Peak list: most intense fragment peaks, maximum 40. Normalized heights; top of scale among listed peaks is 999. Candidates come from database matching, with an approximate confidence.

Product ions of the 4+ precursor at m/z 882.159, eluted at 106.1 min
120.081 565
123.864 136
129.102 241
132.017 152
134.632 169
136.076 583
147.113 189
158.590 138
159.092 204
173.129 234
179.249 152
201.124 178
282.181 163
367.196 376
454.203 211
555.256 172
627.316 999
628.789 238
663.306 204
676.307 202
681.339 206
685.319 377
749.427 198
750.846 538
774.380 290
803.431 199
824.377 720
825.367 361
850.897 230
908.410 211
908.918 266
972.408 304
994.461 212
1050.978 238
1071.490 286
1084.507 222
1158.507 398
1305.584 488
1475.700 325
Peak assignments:
ion	m/z
y1 +K	147.113
y3 +YG	367.196
y5 +PY	627.316
y6 +F	774.380
b9	972.408
b10^2+ +H	555.256
b11^2+ +F	628.789
b12^2+ +I	685.319
b13^2+ +M	750.846
b14^2+ +F	824.377
b16^2+ +PA	908.410
b19^2+ +NGN	1050.978
y1-H2O	129.102
y25-NH3^2+	1475.700
b12-H2O^2+	676.307
int. PANGN	454.203
immonium F	120.081
immonium Y	136.076
b16^2+ 13C	908.918
Best match: KDEDAENLGHFIMFPANGNIDLM[+15.9949]YFPYYGK (strong, 90%)
Mods: oxidation on M23
Elemental formula: C162H229N37O48S2
Residues the ladder does not order: K1-G9, P15-A16, N17-N19, I20-Y24, P26-Y27, Y28-G29

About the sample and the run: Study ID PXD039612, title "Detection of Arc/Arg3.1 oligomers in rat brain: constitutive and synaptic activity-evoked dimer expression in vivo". Organism of origin: Rattus norvegicus. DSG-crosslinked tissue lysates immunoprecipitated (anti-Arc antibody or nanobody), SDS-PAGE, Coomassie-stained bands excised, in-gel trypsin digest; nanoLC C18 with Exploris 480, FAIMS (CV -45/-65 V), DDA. The enzyme used for digestion was trypsin. Instrument: Orbitrap Exploris 480; fragmentation: HCD.